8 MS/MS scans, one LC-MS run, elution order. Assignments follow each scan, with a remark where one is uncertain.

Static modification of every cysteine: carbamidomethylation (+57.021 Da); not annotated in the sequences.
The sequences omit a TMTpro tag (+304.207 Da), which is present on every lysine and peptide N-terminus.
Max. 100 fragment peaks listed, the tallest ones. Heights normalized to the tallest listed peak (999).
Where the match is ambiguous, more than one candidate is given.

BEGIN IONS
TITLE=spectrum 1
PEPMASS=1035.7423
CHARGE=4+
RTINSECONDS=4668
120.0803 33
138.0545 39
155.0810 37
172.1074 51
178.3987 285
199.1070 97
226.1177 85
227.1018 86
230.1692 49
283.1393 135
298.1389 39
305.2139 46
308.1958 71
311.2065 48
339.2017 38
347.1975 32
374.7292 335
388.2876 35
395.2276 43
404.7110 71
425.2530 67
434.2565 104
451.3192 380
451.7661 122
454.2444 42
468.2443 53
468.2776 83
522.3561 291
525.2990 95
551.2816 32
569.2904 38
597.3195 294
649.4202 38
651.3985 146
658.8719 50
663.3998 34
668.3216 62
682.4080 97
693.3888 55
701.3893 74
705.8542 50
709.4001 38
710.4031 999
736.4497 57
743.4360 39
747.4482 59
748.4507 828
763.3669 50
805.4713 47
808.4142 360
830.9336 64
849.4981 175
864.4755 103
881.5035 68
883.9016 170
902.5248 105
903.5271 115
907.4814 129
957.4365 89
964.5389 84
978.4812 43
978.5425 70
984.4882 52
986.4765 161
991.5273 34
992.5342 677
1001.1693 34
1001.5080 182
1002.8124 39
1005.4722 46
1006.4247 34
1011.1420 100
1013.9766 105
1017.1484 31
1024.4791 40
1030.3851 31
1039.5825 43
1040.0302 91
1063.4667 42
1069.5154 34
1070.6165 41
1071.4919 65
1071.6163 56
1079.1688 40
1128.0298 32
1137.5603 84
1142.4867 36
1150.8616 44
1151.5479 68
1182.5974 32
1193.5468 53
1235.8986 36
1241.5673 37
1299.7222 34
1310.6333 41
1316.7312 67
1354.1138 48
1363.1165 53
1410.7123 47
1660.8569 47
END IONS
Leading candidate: EYIPGQPPLS(ph)QSSDS(ph)SPTRN(deam)SEPAGLETPEAK selected as M+1 (weak)
Peak labels: 155.08 [PG internal], 199.11 [PT internal], 226.12 [QP internal], 227.10 [EP internal], 283.14 [PGQ internal], 298.14 [EPA internal], 305.21 [tag ion], 308.20 [PPL internal], 339.20 [PAGL internal], 374.73 [y4++], 425.25 [y5++], 434.26 [b1+], 451.32 [y1+], 468.24 [PAGLE internal], 522.36 [y2+], 569.29 [PAGLET internal], 597.32 [b2+], 651.40 [y3+], 658.87 [y10++], 682.41 [a3+], 710.40 [b3+], 748.45 [y4+], 849.50 [y5+], 864.48 [b5+], 964.54 [a6+], 978.54 [y6+], 992.53 [b6+], 1235.90 [y31+++], 1299.72 [b9+], 1316.73 [y10+], 1363.12 [b22-H3PO4++]

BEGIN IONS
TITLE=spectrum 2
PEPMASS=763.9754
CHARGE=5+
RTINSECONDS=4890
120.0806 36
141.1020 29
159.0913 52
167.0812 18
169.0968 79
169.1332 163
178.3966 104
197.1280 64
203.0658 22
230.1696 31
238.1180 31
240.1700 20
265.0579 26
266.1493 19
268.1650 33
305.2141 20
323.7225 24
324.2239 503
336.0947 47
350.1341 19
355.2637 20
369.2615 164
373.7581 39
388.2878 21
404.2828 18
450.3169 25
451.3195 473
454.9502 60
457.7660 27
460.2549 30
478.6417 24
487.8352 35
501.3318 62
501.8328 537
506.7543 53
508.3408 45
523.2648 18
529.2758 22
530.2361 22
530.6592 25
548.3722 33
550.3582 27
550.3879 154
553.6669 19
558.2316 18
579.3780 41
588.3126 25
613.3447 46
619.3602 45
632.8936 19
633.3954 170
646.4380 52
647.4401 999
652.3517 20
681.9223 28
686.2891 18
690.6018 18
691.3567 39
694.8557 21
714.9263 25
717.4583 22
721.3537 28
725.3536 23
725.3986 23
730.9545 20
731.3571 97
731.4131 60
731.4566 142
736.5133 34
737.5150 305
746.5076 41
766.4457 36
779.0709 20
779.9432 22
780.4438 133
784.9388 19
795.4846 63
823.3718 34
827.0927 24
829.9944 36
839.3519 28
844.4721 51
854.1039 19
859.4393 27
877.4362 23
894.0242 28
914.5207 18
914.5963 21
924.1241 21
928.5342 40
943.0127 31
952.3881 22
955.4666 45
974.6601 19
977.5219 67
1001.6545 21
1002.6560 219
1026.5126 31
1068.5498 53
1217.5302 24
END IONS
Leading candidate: KPPAPPS(ph)PVQS(ph)QS(ph)PSTNWS(ph)PAVPVK (moderate); alternatively KPPAPPS(ph)PVQS(ph)QS(ph)PS(ph)TNWSPAVPVK (very weak)
Positional isomers that this scan does not fully resolve.
Protein: Serine/arginine repetitive matrix protein 1 (SRRM1, Q8IYB3)
Peak labels (first sequence): 141.10 [PA-CO internal], 159.09 [imm. W], 169.10 [PA internal], 169.13 [PV-CO internal], 197.13 [PV internal], 265.06 [PS(ph) internal], 266.15 [PPA internal], 268.17 [PAV internal], 305.21 [tag ion], 324.22 [y3++], 336.09 [S(ph)PA internal], 369.26 [b1++], 373.76 [y4++], 451.32 [y1+], 460.25 [PPAPP internal], 501.83 [b4++], 550.36 [b5++], 550.39 [y2+], 558.23 [PPS(ph)PV internal], 633.40 [b7-H3PO4++], 647.44 [y3+], 681.92 [b8-H3PO4++], 686.29 [PPS(ph)PVQ internal], 691.36 [y9++], 731.46 [b9-H3PO4++], 737.52 [b1+], 746.51 [y4+], 780.44 [b9++], 784.94 [y12-H3PO4++], 795.48 [b10-H3PO4++], 844.47 [b10++], 914.60 [y6+], 943.01 [b12-H3PO4++], 974.66 [a4+], 1002.66 [b4+], 1026.51 [b13-H3PO4++]

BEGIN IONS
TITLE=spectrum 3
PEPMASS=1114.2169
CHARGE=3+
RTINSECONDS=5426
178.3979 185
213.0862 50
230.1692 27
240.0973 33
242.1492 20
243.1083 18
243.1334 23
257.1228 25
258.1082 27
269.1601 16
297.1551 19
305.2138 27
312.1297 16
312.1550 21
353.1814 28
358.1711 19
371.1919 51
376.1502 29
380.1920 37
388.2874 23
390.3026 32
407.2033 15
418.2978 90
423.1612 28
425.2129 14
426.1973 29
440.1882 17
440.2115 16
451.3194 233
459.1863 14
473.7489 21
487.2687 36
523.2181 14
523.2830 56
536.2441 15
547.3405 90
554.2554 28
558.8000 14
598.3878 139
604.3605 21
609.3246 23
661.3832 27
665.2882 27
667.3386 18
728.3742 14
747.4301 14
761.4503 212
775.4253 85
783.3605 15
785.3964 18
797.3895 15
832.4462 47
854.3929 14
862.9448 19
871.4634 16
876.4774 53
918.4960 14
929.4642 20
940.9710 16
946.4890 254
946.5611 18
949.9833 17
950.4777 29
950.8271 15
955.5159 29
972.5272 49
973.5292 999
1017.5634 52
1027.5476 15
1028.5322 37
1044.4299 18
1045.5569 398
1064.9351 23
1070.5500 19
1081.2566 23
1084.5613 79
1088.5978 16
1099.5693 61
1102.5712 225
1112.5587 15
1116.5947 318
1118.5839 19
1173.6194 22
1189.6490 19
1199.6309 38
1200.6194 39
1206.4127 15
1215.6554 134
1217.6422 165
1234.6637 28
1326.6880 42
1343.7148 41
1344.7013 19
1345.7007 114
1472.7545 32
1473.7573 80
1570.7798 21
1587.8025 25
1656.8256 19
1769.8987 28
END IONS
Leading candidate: IEGGNGNVATQQNS(ph)LEQLEPDYFK selected as M+1 (very strong)
Modified residues: phosphorylation on S14
Chemical formula: C130[13C]14H226N33[15N]4O51P
Calculated mass: 3338.6317 Da
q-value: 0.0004
Protein: Receptor-binding cancer antigen expressed on SiSo cells (EBAG9, O00559)
Order taken from the database: S14-L15
Peak labels: 213.09 [PD internal], 240.10 [EQ-H2O internal], 242.15 [QL internal], 243.11 [QN internal], 243.13 [LE internal], 257.12 [QQ internal], 258.11 [EQ internal], 305.21 [tag ion], 353.18 [LEQ-H2O internal], 358.17 [TQQ internal], 371.19 [LEQ internal], 376.15 [PDY internal], 390.30 [a1+], 418.30 [b1+], 451.32 [y1+], 487.27 [y5++], 523.22 [PDYF internal], 547.34 [b2+], 598.39 [y2+], 604.36 [b3+], 661.38 [b4+], 728.37 [y9-NH3++], 747.43 [a5+], 761.45 [y3+], 775.43 [b5+], 832.45 [b6+], 876.48 [y4+], 918.50 [a7+], 929.46 [b7-NH3+], 946.49 [b7+], 955.52 [y5-H2O+], 973.53 [y5+], 1017.56 [a8+], 1027.55 [b8-H2O+], 1028.53 [b8-NH3+], 1045.56 [b8+], 1084.56 [y6-H2O+], 1088.60 [a9+], 1099.57 [b9-NH3+], 1102.57 [y6+], 1116.59 [b9+], 1189.65 [a10+], 1199.63 [b10-H2O+], 1200.62 [b10-NH3+], 1215.66 [y7+], 1217.64 [b10+], 1326.69 [y8-NH3+], 1343.71 [y8+], 1345.70 [b11+], 1472.75 [y9+], 1473.76 [b12+], 1570.78 [b13-NH3+], 1587.80 [b13+], 1656.83 [b14-H3PO4+], 1769.90 [b15-H3PO4+]

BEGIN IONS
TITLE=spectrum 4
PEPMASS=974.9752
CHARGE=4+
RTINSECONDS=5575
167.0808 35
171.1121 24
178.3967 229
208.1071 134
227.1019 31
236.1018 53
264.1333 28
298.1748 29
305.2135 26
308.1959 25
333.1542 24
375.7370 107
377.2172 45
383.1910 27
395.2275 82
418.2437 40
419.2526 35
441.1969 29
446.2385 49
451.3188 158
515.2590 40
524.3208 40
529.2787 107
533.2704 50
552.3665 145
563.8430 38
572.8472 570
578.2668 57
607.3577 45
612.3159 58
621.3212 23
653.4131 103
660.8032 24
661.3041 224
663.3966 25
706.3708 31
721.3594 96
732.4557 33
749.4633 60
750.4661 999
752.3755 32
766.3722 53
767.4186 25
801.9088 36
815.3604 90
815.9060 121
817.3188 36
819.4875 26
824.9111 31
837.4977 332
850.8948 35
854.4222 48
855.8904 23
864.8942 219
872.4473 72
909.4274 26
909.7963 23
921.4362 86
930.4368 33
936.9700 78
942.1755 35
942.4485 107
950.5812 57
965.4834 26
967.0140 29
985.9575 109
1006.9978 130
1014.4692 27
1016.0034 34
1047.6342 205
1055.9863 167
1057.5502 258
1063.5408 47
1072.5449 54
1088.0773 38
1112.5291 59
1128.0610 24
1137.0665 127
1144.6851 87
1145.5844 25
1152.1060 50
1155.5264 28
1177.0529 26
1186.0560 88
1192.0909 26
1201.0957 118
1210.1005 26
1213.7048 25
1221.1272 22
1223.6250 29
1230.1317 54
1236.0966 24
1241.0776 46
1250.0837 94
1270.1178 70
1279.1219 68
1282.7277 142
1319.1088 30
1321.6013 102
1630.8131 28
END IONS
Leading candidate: CQQPRT(ph)PS(ph)PLVLEGTIEQSS(ph)PPLSPTTK (strong)
Modified residues: phosphorylation on T6, phosphorylation on S8 and phosphorylation on S20
Chemical formula: C147[13C]14H271N38[15N]4O60P3S
Calculated mass: 3895.8730 Da
Protein: Lymphocyte-specific protein 1 (LSP1, P33241)
Order taken from the database: C1-Q3, P4-T6, P7-L10, T15-E17, S19-S20
Peak labels: 298.17 [PLS internal], 305.21 [tag ion], 308.20 [PPL internal], 375.74 [y4++], 395.23 [PPLS internal], 419.25 [y5++], 451.32 [y1+], 524.32 [y7++], 529.28 [b6-H3PO4++], 552.37 [y2+], 563.84 [y8-H2O++], 572.85 [y8++], 578.27 [b6++], 607.36 [y9-H3PO4++], 653.41 [y3+], 661.30 [b8-H3PO4++], 721.36 [b3+], 732.46 [y4-H2O+], 750.47 [y4+], 766.37 [b10-H3PO4++], 815.36 [b10++], 815.91 [b11-H3PO4++], 819.49 [y5-H2O+], 837.50 [y5+], 855.89 [b11-H2O++], 864.89 [b11++], 872.45 [b12-H3PO4++], 921.44 [b12++], 936.97 [b13-H3PO4++], 950.58 [y6+], 965.48 [b14-H3PO4++], 985.96 [b13++], 1014.47 [b14++], 1016.00 [b15-H3PO4++], 1047.63 [y7+], 1055.99 [b15-H2O++], 1057.55 [b6-H3PO4+], 1072.54 [b16-H3PO4++], 1112.53 [b16-H2O++], 1137.07 [b17-H3PO4++], 1144.69 [y8+], 1155.53 [b6+], 1177.05 [b17-H2O++], 1186.06 [b17++], 1201.10 [b18-H3PO4++], 1213.70 [y9-H3PO4+], 1241.08 [b18-H2O++], 1250.08 [b18++], 1321.60 [b8-H3PO4+], 1630.81 [b11-H3PO4+]

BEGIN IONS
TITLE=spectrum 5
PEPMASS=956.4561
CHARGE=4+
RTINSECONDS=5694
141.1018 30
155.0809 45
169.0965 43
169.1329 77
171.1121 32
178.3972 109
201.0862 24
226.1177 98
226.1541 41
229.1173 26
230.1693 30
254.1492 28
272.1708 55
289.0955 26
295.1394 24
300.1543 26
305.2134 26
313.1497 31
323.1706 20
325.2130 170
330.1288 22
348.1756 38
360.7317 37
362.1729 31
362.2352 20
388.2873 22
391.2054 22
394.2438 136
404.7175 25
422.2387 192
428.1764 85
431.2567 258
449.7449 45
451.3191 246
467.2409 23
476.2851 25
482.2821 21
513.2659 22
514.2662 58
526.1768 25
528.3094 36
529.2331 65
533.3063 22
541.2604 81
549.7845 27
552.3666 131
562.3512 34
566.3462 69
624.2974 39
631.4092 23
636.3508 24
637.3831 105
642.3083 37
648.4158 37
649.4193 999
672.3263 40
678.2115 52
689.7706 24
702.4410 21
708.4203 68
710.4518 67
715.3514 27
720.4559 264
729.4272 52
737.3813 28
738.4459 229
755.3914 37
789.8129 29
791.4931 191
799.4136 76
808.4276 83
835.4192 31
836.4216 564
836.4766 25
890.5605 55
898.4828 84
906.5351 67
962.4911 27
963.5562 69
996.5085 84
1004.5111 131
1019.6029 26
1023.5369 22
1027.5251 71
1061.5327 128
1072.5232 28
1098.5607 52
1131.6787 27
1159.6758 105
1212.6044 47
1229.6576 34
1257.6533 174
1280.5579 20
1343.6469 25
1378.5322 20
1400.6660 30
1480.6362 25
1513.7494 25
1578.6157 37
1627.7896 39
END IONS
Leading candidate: GS(ph)PPLPAGPVPS(ph)QDITLS(ph)SEEEAEVAAPTK (very weak); alternatively GS(ph)PPLPAGPVPS(ph)QDITLSS(ph)EEEAEVAAPTK (very weak); alternatively GS(ph)PPLPAGPVPSQDITLS(ph)S(ph)EEEAEVAAPTK (very weak); alternatively GS(ph)PPLPAGPVPS(ph)QDIT(ph)LSSEEEAEVAAPTK (very weak)
Positional isomers that this scan does not fully resolve.
Peak labels (first sequence): 141.10 [PA-CO internal], 155.08 [GP internal], 169.10 [PA internal], 171.11 [VA internal], 201.09 [EA internal], 226.12 [PAG internal], 229.12 [DI internal], 254.15 [GPV internal], 300.15 [AEV internal], 305.21 [tag ion], 323.17 [PAGP internal], 325.21 [y3++], 330.13 [EEA internal], 360.73 [y4++], 362.24 [b1+], 422.24 [PAGPV internal], 431.26 [b2-H3PO4+], 451.32 [y1+], 476.29 [PPLPA internal], 528.31 [b3-H3PO4+], 529.23 [b2+], 533.31 [PPLPAG internal], 552.37 [y2+], 631.41 [y3-H2O+], 649.42 [y3+], 702.44 [y4-H2O+], 720.46 [y4+], 738.45 [b5-H3PO4+], 791.49 [y5+], 808.43 [a5+], 836.42 [b5+], 890.56 [y6+], 906.54 [b7-H3PO4+], 963.56 [b8-H3PO4+], 1004.51 [b7+], 1019.60 [y7+], 1061.53 [b8+], 1159.68 [b10-H3PO4+], 1229.66 [a10+], 1257.65 [b10+]

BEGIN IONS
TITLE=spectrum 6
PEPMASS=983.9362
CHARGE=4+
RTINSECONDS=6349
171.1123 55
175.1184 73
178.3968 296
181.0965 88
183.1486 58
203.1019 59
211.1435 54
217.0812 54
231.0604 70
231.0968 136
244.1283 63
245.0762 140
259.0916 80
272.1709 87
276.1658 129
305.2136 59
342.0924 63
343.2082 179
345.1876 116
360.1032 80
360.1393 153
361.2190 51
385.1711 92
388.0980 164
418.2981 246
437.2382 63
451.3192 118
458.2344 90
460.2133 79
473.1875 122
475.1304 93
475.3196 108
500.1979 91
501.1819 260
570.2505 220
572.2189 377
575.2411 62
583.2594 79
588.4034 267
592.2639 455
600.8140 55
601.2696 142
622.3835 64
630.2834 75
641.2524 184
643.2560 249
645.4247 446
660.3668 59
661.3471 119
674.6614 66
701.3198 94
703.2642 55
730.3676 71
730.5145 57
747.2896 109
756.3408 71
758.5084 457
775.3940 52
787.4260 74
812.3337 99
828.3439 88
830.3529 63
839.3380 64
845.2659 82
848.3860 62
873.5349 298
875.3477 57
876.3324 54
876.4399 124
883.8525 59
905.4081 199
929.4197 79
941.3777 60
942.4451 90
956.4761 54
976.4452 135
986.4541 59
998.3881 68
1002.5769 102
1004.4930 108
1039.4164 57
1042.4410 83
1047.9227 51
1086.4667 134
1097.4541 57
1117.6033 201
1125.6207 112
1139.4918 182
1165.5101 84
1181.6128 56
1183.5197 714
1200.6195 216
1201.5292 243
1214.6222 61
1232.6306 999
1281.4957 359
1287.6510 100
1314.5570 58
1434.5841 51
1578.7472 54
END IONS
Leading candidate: LGLGIDEDDPTADDTSAAVTEEMPPLEGDDDTS(ph)R selected as M+1 (moderate); alternatively LGLGIDEDDPTADDTSAAVTEEMPPLEGDDDT(ph)SR selected as M+1 (very weak)
Positional isomers that this scan does not fully resolve.
Protein: Heat shock protein HSP 90-alpha (HSP90AA1, P07900)
Peak labels (first sequence): 171.11 [GL internal], 175.12 [y1+], 183.15 [PL-CO internal], 203.10 [TE-CO internal], 211.14 [PL internal], 217.08 [DT internal], 231.06 [DD internal], 231.10 [TE internal], 245.08 [DE internal], 259.09 [EE internal], 305.21 [tag ion], 342.09 [DED-H2O internal], 345.19 [y3-H3PO4+], 360.10 [DED internal], 360.14 [TEE internal], 385.17 [DPTA internal], 418.30 [b1+], 437.24 [PPLE internal], 460.21 [y4-H3PO4+], 473.19 [IDED internal], 475.13 [DEDD internal], 475.32 [b2+], 500.20 [PTADD internal], 575.24 [y5-H3PO4+], 588.40 [b3+], 592.26 [y11-H3PO4++], 641.25 [y11++], 645.42 [b4+], 730.51 [a5+], 747.29 [y7-H3PO4+], 758.51 [b5+], 845.27 [y7+], 873.53 [b6+], 876.33 [y8-H3PO4+], 998.39 [y18-NH3++], 1002.58 [b7+], 1086.47 [y10-H3PO4+], 1117.60 [b8+], 1183.52 [y11-H3PO4+], 1214.62 [b9-H2O+], 1232.63 [b9+], 1281.50 [y11+], 1314.56 [y12-H3PO4+]

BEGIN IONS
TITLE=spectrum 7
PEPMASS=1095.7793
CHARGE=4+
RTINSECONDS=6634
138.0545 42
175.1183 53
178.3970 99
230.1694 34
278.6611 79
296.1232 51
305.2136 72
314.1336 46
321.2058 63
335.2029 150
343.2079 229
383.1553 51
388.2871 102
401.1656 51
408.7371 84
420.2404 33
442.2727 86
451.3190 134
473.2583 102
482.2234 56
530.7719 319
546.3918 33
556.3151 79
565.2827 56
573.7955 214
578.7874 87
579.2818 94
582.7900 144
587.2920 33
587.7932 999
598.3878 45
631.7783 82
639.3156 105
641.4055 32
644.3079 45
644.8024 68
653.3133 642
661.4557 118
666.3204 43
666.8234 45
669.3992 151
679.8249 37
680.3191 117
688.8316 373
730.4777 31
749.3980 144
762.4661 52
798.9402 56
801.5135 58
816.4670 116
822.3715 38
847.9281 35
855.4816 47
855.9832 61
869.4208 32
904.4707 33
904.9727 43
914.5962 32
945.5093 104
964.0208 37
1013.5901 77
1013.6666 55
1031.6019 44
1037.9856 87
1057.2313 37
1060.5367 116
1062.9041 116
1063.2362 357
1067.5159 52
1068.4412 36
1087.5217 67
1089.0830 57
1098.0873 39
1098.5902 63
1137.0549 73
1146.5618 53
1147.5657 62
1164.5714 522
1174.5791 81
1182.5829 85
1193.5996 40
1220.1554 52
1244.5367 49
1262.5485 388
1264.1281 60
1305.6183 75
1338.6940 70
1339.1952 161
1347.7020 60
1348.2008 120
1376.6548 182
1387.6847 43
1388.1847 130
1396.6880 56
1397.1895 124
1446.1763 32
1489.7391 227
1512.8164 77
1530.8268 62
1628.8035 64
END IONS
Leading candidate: HNLFEDNMALPS(ph)ESVSSLTDLKPPTGSNQAS(ph)PAR selected as M+1 (very weak); alternatively HNLFEDNMALPSES(ph)VSSLTDLKPPTGSNQAS(ph)PAR selected as M+1 (very weak); alternatively HNLFEDNMALPSESVS(ph)SLTDLKPPTGSNQAS(ph)PAR selected as M+1 (very weak); alternatively HNLFEDNMALPSESVSS(ph)LTDLKPPTGSNQAS(ph)PAR selected as M+1 (very weak)
Positional isomers that this scan does not fully resolve.
Peak labels (first sequence): 175.12 [y1+], 278.66 [b2++], 305.21 [tag ion], 335.20 [b3++], 343.21 [y3+], 408.74 [b4++], 442.27 [b1+], 473.26 [b5++], 530.77 [b6++], 546.39 [LK internal], 556.32 [b2+], 578.79 [b7-H2O++], 579.28 [b7-NH3++], 582.79 [y12-H3PO4++], 587.79 [b7++], 631.78 [y12++], 641.41 [a3+], 644.31 [b8-H2O++], 644.80 [b8-NH3++], 653.31 [b8++], 669.40 [b3+], 679.82 [b9-H2O++], 680.32 [b9-NH3++], 688.83 [b9++], 762.47 [TDLK internal], 798.94 [y13-H3PO4++], 816.47 [b4+], 847.93 [y13++], 855.48 [y14-H3PO4++], 855.98 [y14-H3PO4++ iso1], 869.42 [y9-H3PO4+], 904.47 [y14++], 904.97 [y14++ iso1], 945.51 [b5+], 1060.54 [b6+], 1067.52 [y11-H3PO4+], 1068.44 [y10+], 1147.57 [y19-NH3++], 1164.57 [y12-H3PO4+], 1174.58 [b7+], 1244.54 [y12-H2O+], 1262.55 [y12+], 1305.62 [b8+], 1376.65 [b9+], 1396.69 [y24-H3PO4++], 1397.19 [y24-H3PO4++ iso1], 1489.74 [b10+]

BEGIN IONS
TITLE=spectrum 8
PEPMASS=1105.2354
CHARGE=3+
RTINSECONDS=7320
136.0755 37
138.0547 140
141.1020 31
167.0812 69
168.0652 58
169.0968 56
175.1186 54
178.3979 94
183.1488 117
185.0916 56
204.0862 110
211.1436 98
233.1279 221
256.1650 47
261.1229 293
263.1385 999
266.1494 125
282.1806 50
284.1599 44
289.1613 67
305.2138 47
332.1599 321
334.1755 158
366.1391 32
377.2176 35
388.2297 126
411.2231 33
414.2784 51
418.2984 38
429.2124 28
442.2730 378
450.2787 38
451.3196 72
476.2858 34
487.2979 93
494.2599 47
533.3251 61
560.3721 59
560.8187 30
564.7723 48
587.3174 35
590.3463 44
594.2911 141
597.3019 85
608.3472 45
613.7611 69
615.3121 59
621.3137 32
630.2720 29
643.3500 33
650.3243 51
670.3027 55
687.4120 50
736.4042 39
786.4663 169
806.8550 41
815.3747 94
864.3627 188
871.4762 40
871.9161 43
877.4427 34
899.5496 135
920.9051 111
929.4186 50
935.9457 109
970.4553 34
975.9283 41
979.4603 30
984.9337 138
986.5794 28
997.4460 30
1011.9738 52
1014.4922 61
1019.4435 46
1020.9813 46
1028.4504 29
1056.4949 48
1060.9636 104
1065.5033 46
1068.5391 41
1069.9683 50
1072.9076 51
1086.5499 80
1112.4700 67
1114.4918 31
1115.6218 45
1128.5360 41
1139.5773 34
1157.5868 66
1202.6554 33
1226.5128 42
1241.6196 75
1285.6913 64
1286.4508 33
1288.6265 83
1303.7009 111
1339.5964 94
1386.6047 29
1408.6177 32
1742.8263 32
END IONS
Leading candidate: IDGPVISESTPIAETIMAS(ph)SNESLVVNR (weak); alternatively IDGPVISESTPIAETIMASS(ph)NESLVVNR (weak)
Positional isomers that this scan does not fully resolve.
Protein: Lamina-associated polypeptide 2, isoforms beta/gamma (TMPO, P42167)
Peak labels (first sequence): 175.12 [y1+], 289.16 [y2+], 305.21 [tag ion], 388.23 [y3+], 418.30 [b1+], 487.30 [y4+], 533.33 [b2+], 590.35 [b3+], 786.47 [b5+], 899.55 [b6+], 986.58 [b7+], 1056.49 [y19++], 1086.55 [y10-H3PO4+], 1115.62 [b8+], 1157.59 [y11-H3PO4+], 1202.66 [b9+], 1285.69 [b10-H2O+], 1288.63 [y12-H3PO4+], 1303.70 [b10+], 1386.60 [y12+]

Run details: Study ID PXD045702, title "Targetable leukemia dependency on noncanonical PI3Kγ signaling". The sample was prepared from Homo sapiens. Urea lysis, reduction/alkylation, LysC/trypsin digestion, TMTpro-18plex labelling, Fe-NTA phosphopeptide enrichment (mini-phos), StageTip desalting; nanoLC on Accucore C18 column, Orbitrap Fusion Lumos with FAIMSpro, high-resolution MS2. Sample details: extract: phosphopeptide enrichment (Fe-NTA). The protease used was trypsin. Mass spectrometer: Orbitrap Fusion Lumos. Fragmentation method: HCD.